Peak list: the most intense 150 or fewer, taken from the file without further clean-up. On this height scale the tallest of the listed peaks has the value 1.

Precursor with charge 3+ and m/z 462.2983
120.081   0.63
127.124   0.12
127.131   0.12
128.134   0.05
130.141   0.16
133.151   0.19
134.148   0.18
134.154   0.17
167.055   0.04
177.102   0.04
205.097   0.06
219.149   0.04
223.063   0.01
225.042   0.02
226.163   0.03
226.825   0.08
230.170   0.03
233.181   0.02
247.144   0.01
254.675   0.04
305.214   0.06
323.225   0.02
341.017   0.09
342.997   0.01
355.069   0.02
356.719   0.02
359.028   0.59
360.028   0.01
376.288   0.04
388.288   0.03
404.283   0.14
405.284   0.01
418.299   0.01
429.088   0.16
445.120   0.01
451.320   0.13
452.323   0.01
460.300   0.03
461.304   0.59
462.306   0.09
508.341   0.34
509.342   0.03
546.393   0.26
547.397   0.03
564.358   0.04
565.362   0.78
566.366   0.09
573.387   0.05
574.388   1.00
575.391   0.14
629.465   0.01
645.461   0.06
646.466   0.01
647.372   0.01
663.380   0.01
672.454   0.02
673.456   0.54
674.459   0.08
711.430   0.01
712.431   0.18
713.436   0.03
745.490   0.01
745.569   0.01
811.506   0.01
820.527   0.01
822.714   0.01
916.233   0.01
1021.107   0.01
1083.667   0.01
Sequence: (+304.21)-VGIVFGGK(+304.21) 0.99
Bonds covered: 6 of 7; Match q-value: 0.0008; Precursor neutral mass: 1383.873 Da; Order taken from the database: G2-I3
Explained peaks: imm F (120.081); reporter ion (127.124); reporter ion (127.131); reporter ion (128.134); reporter ion (130.141); reporter ion (133.151); reporter ion (134.148); reporter ion (134.154); int(FG-CO) (177.102); int(FG) (205.097); int(VF-CO) (219.149); y1++ (226.163); int(VF) (247.144); y2++ (254.675); intact tag (305.214); y4++ (356.719); a1 (376.288); b1 (404.283); b1 M+1 (405.284); y1 (451.320); y1 M+1 (452.323); y2 (508.341); y2 M+1 (509.342); a3 (546.393); a3 M+1 (547.397); y3 (565.362); y3 M+1 (566.366); b3 (574.388); b3 M+1 (575.391); a4 (645.461); a4 M+1 (646.466); b4 (673.456); b4 M+1 (674.459); y4 (712.431); y4 M+1 (713.436); y5 (811.506); b5 (820.527)

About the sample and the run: The digesting enzyme was trypsin. MS used: Orbitrap Fusion Lumos.